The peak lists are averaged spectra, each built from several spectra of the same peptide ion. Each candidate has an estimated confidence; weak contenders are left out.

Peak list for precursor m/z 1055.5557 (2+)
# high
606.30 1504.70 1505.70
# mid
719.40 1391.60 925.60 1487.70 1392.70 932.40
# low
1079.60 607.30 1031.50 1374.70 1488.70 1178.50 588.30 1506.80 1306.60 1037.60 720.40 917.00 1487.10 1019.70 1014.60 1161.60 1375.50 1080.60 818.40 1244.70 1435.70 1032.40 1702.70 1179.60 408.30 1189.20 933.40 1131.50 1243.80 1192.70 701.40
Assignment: IFPFVAENIFNVLPTTC[Carbamidomethyl]K
Conf.: 99%
Modified residues: carbamidomethylation on C17 | Molecular formula: C100H152N22O26S | Monoisotopic mass: 2109.0969 Da | Species: Schizosaccharomyces pombe
Identified fragments: y3 408.30 | y5 606.30 | y6 719.40 | y7 818.40 | y8 932.40 | y9 1079.60 | y10 1192.70 | y11 1306.60 | y12 1435.70 | y16(2+) 925.60 | b9 1031.50 | b10 1178.50 | b12 1391.60 | b13 1504.70 | b15 1702.70 | y6-18 701.40 | b9-17 1014.60 | b10-17 1161.60 | b12-17 1374.70 | b13-17 1487.70 | y5 13C 607.30 | y6 13C 720.40 | y8 13C 933.40 | b9 13C 1032.40 | y9 13C 1080.60 | b10 13C 1179.60 | b12-17 13C 1375.50 | b12 13C 1392.70 | b13-17 13C 1488.70 | b13 13C 1505.70

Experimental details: Source organism: Schizosaccharomyces pombe. Peptides were fragmented with CID. Fragment m/z values are accurate only to about 0.5.